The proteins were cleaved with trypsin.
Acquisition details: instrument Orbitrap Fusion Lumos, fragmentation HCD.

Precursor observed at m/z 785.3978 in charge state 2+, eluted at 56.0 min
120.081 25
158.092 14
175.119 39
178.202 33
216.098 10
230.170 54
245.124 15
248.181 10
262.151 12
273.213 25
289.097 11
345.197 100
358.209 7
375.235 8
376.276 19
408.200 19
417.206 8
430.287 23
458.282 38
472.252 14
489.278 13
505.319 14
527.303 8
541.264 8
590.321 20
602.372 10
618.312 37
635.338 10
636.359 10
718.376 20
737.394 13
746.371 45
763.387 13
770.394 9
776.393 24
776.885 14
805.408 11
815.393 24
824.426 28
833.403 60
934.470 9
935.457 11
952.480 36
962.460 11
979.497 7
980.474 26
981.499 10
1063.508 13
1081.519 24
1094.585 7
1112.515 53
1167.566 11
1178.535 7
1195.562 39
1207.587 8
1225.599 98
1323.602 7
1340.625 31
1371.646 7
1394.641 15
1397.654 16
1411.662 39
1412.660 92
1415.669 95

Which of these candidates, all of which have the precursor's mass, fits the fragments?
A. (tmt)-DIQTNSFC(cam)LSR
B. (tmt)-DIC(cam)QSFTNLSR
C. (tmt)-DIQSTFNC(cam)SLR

(tmt)-DIC(cam)QSFTNLSR, listed as B.

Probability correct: 99%
What each peak is: 120.081 -> immonium F; 158.092 -> y1-NH3; 175.119 -> y1; 216.098 -> int(QS); 230.170 -> cleaved tag; 245.124 -> y2-NH3; 262.151 -> y2; 289.097 -> int(C(cam)Q); 345.197 -> b1; 358.209 -> y3-NH3; 375.235 -> y3; 430.287 -> a2; 458.282 -> b2; 472.252 -> y4-NH3; 489.278 -> y4; 590.321 -> y5; 618.312 -> b3; 718.376 -> a4; 737.394 -> y6; 746.371 -> b4; 776.393 -> prec-H2O++; 776.885 -> prec-NH3++; 805.408 -> a5; 815.393 -> b5-H2O; 824.426 -> y7; 833.403 -> b5; 934.470 -> y8-H2O; 935.457 -> y8-NH3; 952.480 -> y8; 962.460 -> b6-H2O; 980.474 -> b6; 1063.508 -> b7-H2O; 1081.519 -> b7; 1112.515 -> y9; 1167.566 -> a8; 1178.535 -> b8-NH3; 1195.562 -> b8; 1207.587 -> y10-H2O; 1225.599 -> y10